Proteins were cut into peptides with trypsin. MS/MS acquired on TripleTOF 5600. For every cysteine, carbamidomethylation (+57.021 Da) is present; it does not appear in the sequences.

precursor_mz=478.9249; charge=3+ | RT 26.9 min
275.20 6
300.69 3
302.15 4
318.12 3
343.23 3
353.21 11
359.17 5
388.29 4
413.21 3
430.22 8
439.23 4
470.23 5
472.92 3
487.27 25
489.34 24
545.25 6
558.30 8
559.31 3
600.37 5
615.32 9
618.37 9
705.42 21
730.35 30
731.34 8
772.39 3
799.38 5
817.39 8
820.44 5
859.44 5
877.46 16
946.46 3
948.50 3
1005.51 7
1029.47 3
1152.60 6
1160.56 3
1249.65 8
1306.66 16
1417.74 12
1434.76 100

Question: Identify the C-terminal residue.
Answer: It is lysine (K).

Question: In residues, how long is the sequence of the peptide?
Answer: 14 amino acid residues.

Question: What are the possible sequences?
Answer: KGPFGAGDSETLKK (almost certain, 99%)

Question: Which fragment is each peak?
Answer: 275.20 = y2, 388.29 = y3, 489.34 = y4, 618.37 = y5, 705.42 = y6, 353.21 = y6 2+, 820.44 = y7, 877.46 = y8, 439.23 = y8 2+, 948.50 = y9, 1005.51 = y10, 1152.60 = y11, 1249.65 = y12, 1306.66 = y13, 487.27 = b5, 558.30 = b6, 615.32 = b7, 730.35 = b8, 817.39 = b9, 1160.56 = b12, 600.37 = y5-H2O, 300.69 = y5-H2O 2+, 859.44 = y8-H2O, 470.23 = b5-NH3, 799.38 = b9-H2O, 1029.47 = b11-H2O, 472.92 = precursor-H2O 3+, 1434.76 = precursor, 343.23 = int(TLK), 359.17 = int(GPFG)

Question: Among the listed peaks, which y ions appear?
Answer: y2, y3, y4, y5, y6, y7, y8, y9, y10, y11, y12 and y13.

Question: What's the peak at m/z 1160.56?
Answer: m/z 1160.56 is b12: the first 12 residues (KGPFGAGDSETL), charge 1+.

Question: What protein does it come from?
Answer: Alpha-mannosidase (A0A8K9XFF0), residues 428 to 441 (shared; other genes: 8).